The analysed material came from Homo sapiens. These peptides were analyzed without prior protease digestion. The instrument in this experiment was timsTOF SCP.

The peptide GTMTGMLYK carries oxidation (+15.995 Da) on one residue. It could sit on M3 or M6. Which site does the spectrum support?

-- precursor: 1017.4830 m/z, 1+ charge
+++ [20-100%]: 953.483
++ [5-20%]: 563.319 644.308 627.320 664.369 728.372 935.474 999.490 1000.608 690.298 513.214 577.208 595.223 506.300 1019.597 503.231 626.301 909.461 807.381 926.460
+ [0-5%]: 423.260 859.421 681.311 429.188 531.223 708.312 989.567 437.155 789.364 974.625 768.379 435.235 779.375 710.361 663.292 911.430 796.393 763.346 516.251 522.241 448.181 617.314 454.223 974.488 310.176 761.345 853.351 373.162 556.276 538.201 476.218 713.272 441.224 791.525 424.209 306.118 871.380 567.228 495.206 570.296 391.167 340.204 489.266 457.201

Agreement with b5 at 448.181, y5 at 627.320 and y6 at 728.372 is found for M6 but not for M3. The peptide is GTMTGM[+15.9949]LYK, with the modification on M6.

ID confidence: 99%
Fragment annotation:
int TGM[+15.9949]: 306.118
y2: 310.176
b4-H2O: 373.162
b4: 391.167
y3: 423.260
int MTGM[+15.9949]: 437.155
b5: 448.181
y4-CH4SO: 506.300
b6-CH4SO: 531.223
y5-CH4SO: 563.319
a6: 567.228
y4: 570.296
b6-H2O: 577.208
b6: 595.223
y5: 627.320
b7-CH4SO: 644.308
y6-CH4SO: 664.369
b7-H2O: 690.298
b7: 708.312
y6-H2O: 710.361
y6: 728.372
b8-CH4SO: 807.381
b8-H2O: 853.351
y7: 859.421
b8: 871.380
precursor-CH4SO: 953.483
precursor-H2O: 999.490